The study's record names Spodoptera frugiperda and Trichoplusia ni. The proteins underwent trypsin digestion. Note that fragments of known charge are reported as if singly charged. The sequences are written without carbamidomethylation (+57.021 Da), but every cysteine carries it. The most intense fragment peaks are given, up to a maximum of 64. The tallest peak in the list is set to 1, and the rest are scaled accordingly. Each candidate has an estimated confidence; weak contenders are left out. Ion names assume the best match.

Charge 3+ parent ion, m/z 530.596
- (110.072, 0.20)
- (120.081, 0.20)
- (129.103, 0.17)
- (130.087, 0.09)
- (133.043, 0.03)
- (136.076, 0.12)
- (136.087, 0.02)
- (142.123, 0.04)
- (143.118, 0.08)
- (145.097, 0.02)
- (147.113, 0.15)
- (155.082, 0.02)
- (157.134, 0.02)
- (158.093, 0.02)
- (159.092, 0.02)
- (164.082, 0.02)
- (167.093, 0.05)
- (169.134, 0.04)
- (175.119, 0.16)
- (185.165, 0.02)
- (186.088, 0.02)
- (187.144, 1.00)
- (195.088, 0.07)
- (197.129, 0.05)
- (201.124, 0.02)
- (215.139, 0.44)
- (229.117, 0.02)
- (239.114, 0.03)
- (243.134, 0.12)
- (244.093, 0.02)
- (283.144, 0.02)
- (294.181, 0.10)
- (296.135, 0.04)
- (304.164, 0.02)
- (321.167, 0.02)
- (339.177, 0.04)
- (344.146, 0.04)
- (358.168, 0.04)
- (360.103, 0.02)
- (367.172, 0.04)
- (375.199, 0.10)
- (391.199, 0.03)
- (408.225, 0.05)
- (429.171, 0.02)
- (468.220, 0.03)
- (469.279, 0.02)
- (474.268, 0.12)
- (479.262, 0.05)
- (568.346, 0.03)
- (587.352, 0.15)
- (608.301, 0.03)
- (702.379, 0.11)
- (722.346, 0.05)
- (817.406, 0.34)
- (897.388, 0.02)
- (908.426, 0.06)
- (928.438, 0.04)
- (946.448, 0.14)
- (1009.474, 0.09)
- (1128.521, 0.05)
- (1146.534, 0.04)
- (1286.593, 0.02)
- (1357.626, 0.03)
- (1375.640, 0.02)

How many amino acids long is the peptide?
A total of 14 residues.

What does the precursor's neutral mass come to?
1588.766 Da, the result of (m/z minus 1.00728) times 3.

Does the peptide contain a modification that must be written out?
Modifications to report: none.

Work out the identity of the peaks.
- immonium H, 110.072
- immonium F, 120.081
- y1-H2O, 129.103
- y1-NH3, 130.087
- y1, 147.113
- int. AN-CO, 158.093
- immonium W, 159.092
- int. GH-CO, 167.093
- int. AN, 186.088
- a2, 187.144
- int. GH, 195.088
- b2-H2O, 197.129
- b2, 215.139
- int. HT, 239.114
- int. NE, 244.093
- y2, 294.181
- int. TGH, 296.135
- int. ATGH, 367.172
- y3-NH3, 391.199
- y3, 408.225
- int. NEAN, 429.171
- y4, 479.262
- y5, 608.301
- y6, 722.346
- y7, 908.426
- y8, 1009.474
- y9-H2O, 1128.521
- y9, 1146.534
- y11-H2O, 1286.593
- y12-H2O, 1357.626
- y12, 1375.640

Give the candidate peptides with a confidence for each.
1. TLATGHTWNEANFK (99%)

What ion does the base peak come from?
m/z: 187.144 | Ion: a2 | Description: the first 2 residues (TL), charge 1+, minus CO

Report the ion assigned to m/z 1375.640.
The peak at m/z 1375.640 is assigned to y12, which represents the last 12 residues (ATGHTWNEANFK), charge 1+.